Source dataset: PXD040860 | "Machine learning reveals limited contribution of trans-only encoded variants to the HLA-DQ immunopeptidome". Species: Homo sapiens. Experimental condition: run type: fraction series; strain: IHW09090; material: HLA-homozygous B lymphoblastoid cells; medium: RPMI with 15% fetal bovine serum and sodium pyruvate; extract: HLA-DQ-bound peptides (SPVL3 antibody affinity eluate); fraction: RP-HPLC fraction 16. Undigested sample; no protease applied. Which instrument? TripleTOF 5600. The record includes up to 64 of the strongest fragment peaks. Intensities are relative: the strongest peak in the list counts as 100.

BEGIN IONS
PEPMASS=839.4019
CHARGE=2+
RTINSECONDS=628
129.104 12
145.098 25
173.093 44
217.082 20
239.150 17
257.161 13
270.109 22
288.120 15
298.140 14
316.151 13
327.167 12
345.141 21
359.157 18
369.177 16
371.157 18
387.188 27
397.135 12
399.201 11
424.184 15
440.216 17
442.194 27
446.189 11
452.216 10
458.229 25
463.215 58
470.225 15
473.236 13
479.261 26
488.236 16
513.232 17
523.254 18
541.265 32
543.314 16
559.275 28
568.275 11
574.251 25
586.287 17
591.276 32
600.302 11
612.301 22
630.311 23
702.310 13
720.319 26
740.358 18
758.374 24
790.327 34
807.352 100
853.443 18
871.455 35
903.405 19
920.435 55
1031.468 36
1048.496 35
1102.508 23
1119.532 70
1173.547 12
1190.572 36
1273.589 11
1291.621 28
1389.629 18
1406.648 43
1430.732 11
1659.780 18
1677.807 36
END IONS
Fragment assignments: a2 = 145.10, b2 = 173.09, int DT = 217.08, int QK = 257.16, int DTA-H2O = 270.11, int DTA = 288.12, int VDT-H2O = 298.14, int VDT = 316.15, int SEQ = 345.14, int DTAA = 359.16, b4-H2O = 369.18, b4 = 387.19, y4-NH3 = 446.19, int QISE = 458.23, y4 = 463.22, b5-H2O = 470.23, int SEQK = 473.24, b5 = 488.24, b6-H2O = 541.27, b6 = 559.28, y5-NH3 = 574.25, y5 = 591.28, b7-H2O = 612.30, b7 = 630.31, y6-H2O = 702.31, y6 = 720.32, b8-H2O = 740.36, b8 = 758.37, y7-NH3 = 790.33, y7 = 807.35, b9-H2O = 853.44, b9 = 871.46, y8-NH3 = 903.41, y8 = 920.44, y9-NH3 = 1031.47, y9 = 1048.50, y10-NH3 = 1102.51, y10 = 1119.53, y11-NH3 = 1173.55, y11 = 1190.57, y12 = 1291.62, y13-NH3 = 1389.63, y13 = 1406.65, prec = 1677.81
Peptide: TAVDTAAQISEQKSND 0.99
Elemental formula: C67H112N20O30
Monoisotopic mass: 1676.7853 Da
Intensity explained: 80%
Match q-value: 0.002
From protein: HLA class I histocompatibility antigen, alpha chain E (HLA-E, P13747)
Neutral mass: 1676.789 Da
Order taken from the database: T1-A2, K13-D16